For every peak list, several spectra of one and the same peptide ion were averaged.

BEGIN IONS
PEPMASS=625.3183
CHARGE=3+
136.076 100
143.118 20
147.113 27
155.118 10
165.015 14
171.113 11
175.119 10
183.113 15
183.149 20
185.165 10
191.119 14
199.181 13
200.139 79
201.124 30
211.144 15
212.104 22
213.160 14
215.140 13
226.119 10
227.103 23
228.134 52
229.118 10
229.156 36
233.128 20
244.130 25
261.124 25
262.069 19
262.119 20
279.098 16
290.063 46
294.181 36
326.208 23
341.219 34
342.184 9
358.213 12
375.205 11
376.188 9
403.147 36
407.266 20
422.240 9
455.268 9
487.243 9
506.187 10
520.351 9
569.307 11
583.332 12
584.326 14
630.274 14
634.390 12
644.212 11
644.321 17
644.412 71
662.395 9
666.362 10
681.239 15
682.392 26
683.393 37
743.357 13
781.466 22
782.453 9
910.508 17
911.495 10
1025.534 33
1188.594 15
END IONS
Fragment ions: 136.076 -> immonium Y, 147.113 -> y1, 200.139 -> a2, 228.134 -> b2, 294.181 -> y2, 341.219 -> b3, 375.205 -> int. FNI, 407.266 -> y3, 506.187 -> int. DEFN, 520.351 -> y4, 634.390 -> y5, 781.466 -> y6, 910.508 -> y7, 1025.534 -> y8, 1188.594 -> y9
Call: NILPC[+31.9898]LYDEFNIIFK
Confidence: very strong
Mods: dioxidation on C5 | Formula: C88H132N18O25S | Calculated mass: 1872.9332 Da | Cleavages seen: 11 of 14 | Order not shown by the fragments: N1-I2, P4-L6

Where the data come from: The sample derives from Escherichia coli. The data were collected using HCD fragmentation.